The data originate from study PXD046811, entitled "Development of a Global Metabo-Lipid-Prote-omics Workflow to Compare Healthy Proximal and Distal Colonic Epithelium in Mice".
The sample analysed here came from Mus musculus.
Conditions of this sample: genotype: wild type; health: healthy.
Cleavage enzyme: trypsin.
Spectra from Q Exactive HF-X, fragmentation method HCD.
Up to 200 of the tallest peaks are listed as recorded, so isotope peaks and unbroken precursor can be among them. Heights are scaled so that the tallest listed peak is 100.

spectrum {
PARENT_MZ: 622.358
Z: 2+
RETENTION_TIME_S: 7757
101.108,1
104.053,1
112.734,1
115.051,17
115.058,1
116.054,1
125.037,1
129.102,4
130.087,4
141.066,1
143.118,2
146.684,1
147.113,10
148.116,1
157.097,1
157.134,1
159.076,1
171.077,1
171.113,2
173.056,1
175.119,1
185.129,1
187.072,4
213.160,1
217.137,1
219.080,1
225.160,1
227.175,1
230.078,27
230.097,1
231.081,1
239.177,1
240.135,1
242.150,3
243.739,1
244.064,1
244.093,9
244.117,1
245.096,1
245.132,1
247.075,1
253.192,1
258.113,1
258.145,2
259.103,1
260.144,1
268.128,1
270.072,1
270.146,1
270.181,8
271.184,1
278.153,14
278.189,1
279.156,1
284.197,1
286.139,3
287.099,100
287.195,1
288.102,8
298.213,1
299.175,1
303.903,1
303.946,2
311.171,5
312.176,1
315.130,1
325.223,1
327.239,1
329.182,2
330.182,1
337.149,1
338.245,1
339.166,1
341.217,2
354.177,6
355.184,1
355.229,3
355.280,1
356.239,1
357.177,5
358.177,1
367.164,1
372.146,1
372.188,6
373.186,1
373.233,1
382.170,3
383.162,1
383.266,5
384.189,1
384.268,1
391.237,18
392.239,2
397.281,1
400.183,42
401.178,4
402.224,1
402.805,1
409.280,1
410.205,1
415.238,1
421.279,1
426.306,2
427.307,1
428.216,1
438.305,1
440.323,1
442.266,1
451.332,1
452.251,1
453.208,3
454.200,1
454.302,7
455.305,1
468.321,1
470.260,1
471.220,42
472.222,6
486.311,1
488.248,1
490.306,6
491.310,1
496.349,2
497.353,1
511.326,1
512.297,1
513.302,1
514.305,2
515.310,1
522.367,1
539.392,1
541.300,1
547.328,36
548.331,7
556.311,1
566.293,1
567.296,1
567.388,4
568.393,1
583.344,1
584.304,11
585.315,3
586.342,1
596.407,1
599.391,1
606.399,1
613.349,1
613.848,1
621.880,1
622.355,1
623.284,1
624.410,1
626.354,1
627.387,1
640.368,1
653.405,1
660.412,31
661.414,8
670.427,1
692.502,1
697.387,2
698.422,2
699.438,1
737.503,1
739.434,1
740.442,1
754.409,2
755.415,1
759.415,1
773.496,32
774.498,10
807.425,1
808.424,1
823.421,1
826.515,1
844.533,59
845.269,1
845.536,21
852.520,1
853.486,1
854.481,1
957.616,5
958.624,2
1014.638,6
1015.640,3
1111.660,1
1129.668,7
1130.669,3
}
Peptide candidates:
  [Carbamyl]-ADGLAILGVLMK (confidence 0.90)
Share of listed intensity explained: 85%
Bonds covered: 11 of 11
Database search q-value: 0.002
Neutral mass: 1242.701 Da
Identified fragments:
101.108 imm K
104.053 imm M
115.051 b1
116.054 b1 isotope
129.102 y1-H2O
130.087 y1-NH3
143.118 int GL-CO
147.113 y1
148.116 y1 isotope
157.097 int GV
157.134 int LA-CO
171.113 int GL
173.056 int DG
185.129 int LA
213.160 int VL
217.137 int LM-CO
227.175 int IL
230.078 b2
231.081 b2 isotope
242.150 int GLA
245.132 int LM
259.103 a3
260.144 y2-H2O
270.181 int LGV
271.184 int LGV isotope
278.153 y2
279.156 y2 isotope
284.197 int ILG
286.139 int DGL
287.099 b3
288.102 b3 isotope
298.213 int LAI
357.177 int DGLA
358.177 int DGLA isotope
372.188 a4
382.170 b4-H2O
383.266 int ILGV
384.268 int ILGV isotope
391.237 y3
392.239 y3 isotope
400.183 b4
453.208 b5-H2O
471.220 b5
472.222 b5 isotope
490.306 y4
491.310 y4 isotope
547.328 y5
548.331 y5 isotope
556.311 a6
566.293 b6-H2O
567.296 b6-H2O isotope
584.304 b6
613.349 precursor-H2O^2
613.848 precursor-H2O^2 isotope
622.355 precursor^2
660.412 y6
661.414 y6 isotope
697.387 b7
754.409 b8
755.415 b8 isotope
773.496 y7
774.498 y7 isotope
844.533 y8
845.536 y8 isotope
853.486 b9
957.616 y9
958.624 y9 isotope
1014.638 y10
1015.640 y10 isotope
1111.660 y11-H2O
1129.668 y11
1130.669 y11 isotope